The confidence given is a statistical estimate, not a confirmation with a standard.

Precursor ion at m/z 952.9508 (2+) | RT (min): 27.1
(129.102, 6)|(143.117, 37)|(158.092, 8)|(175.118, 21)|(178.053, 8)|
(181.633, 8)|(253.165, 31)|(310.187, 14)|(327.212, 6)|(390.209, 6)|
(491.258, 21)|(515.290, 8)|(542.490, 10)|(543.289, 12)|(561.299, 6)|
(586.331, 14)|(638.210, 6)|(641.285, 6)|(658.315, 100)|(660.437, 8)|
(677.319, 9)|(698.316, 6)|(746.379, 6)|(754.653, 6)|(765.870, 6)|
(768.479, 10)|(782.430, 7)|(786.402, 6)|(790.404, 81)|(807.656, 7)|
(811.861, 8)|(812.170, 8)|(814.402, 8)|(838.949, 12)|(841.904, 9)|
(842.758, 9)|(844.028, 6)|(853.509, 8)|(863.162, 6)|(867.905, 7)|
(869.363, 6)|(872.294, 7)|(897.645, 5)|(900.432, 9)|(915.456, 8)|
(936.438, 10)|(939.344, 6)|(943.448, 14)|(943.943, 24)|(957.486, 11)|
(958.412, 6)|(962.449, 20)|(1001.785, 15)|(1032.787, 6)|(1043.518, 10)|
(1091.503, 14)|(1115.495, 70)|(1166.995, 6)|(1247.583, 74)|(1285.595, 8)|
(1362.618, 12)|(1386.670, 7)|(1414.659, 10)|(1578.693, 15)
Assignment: (cam)-LRSEDGVEGDLGETQSR, 0.85
PTMs: carbamidomethylation on the N-terminus
Calculated mass: 1903.8872 Da
Precursor error: -0.1 ppm
Explained intensity: 66%
Bonds covered: 12 of 16
Protein match: AHNAK nucleoprotein (Ahnak, E9Q616)
Neutral mass: 1903.887 Da
Order not fixed by the main ion series: S3-E4, G6-V7, G9-D10, Q15-S16
Ions assigned: y1 (175.118), y3 (390.209), y4 (491.258), y6 (677.319), y7 (790.404), y9 (962.449), y10 (1091.503), y12 (1247.583), y13 (1362.618), y15 (1578.693), y16^2 (867.905), b2 (327.212), b4 (543.289), b5 (658.315), b7 (814.402), b8 (943.448), b10 (1115.495), b12 (1285.595), b13 (1414.659), y1-17 (158.092), b2-17 (310.187), b5-17 (641.285), b6-17 (698.316), a1 (143.117), a4 (515.290), a8 (915.456), precursor-18^2 (943.943)

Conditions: Organism of origin: Mus musculus. Sample conditions: material: keratinocytes; genotype: Cre-inducible TurboID-MAP3K1 transgenic. Protein digestion was performed with trypsin. Fragmentation: HCD; instrument: Orbitrap Eclipse.